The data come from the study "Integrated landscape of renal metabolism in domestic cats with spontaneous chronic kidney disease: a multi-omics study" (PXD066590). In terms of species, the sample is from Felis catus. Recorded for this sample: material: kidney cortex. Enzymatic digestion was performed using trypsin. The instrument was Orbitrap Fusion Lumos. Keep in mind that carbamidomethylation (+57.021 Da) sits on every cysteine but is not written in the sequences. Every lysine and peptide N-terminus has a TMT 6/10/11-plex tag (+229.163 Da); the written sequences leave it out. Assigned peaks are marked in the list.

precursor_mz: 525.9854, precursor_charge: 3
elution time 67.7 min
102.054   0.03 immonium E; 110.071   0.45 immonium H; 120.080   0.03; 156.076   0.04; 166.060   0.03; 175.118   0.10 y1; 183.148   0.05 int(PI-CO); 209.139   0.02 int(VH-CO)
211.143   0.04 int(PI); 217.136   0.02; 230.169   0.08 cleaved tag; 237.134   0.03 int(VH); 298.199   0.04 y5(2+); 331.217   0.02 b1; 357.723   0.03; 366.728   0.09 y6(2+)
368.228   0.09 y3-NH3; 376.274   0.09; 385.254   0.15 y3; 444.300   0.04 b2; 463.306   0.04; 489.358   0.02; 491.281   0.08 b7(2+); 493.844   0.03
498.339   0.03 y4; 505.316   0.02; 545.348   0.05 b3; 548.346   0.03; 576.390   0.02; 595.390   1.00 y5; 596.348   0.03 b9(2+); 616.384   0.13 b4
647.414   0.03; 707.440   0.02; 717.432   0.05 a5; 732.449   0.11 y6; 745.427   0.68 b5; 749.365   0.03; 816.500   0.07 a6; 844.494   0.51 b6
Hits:
1. TITAEVHPIPLR (confident)
Elemental formula: C69[13C]4H123N18[15N]O19
Intensity explained: 89%
Protein: PDZ domain-containing protein (USH1C, A0ABI7XVH8)
Neutral mass: 1574.934 Da